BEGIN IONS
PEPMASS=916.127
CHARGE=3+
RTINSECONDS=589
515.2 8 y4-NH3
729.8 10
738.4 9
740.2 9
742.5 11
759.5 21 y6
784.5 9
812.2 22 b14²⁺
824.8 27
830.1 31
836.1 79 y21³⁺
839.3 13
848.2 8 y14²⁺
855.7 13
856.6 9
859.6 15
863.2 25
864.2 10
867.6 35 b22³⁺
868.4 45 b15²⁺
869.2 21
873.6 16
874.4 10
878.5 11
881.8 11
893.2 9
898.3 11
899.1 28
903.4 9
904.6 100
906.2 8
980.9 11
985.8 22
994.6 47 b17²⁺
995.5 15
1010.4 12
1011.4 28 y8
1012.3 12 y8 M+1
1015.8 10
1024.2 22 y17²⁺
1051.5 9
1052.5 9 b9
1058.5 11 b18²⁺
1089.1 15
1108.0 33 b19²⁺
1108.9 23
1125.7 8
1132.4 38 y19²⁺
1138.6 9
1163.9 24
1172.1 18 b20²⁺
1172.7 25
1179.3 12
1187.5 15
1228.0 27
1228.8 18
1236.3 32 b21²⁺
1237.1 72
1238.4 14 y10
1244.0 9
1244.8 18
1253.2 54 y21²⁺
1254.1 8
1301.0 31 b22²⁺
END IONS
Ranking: {"LKNQSESHKQAQENLHDQVQEQK": "secure, 99%"}
Theoretical neutral mass: 2745.3430 Da
Share of listed intensity explained: 42%
Backbone bonds with an ion: 13 of 22
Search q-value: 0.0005
Source protein: Early endosome antigen 1 (EEA1, Q15075)
Protein positions: 584-606

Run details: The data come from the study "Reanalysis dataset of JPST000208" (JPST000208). Origin (species): Homo sapiens. Experimental condition: material: cultured cells; health: colorectal cancer; mixed cell lines: SW480 (non-metastatic) and SW620 (metastatic). Cleavage enzyme: trypsin. MS instrument: LTQ Orbitrap Velos. Fragment tolerance: 0.5 m/z.